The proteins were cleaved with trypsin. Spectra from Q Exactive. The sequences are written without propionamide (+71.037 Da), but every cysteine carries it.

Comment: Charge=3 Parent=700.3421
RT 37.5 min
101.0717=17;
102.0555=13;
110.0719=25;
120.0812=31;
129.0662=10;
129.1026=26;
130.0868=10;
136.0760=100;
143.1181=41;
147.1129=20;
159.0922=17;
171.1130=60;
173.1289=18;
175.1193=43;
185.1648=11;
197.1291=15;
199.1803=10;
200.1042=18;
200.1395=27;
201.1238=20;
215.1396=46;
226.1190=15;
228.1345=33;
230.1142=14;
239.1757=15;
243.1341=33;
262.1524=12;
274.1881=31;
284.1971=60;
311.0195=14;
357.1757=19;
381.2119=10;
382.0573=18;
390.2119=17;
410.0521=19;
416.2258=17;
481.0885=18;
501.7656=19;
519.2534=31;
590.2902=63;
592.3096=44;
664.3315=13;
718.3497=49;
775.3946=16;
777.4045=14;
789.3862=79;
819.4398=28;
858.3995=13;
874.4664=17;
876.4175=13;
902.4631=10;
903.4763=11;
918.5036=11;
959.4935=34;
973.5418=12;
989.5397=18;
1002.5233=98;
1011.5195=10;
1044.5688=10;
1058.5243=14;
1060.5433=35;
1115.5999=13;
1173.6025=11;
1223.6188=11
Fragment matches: 175.1193 [y1 +R] | 262.1524 [y2 +S] | 390.2119 [y3 +Q] | 519.2534 [y4 +E] | 590.2902 [y5 +A] | 718.3497 [y6 +Q] | 789.3862 [y7 +A] | 902.4631 [y8 +I] | 959.4935 [y9 +G] | 1060.5433 [y10 +T] | 1223.6188 [y11 +Y] | 243.1341 [b2 +EL] | 876.4175 [b8] | 381.2119 [b4-H2O] | 858.3995 [b8-H2O] | 102.0555 [a1] | 215.1396 [a2] | 228.1345 [internal VGA] | 357.1757 [internal VGAE] | 101.0717 [imm(Q)] | 136.0760 [imm(Y)]
Leading candidate: ELVGAENYYTGIAQAEQSR
Certainty: 0.99
Modifications: none; Theoretical neutral mass: 2097.9967 Da; Error: +3.7 ppm; Explained intensity: 42%; Cleavages seen: 12 of 18; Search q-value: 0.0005; Order not shown by the fragments: E1-L2, V3-Y8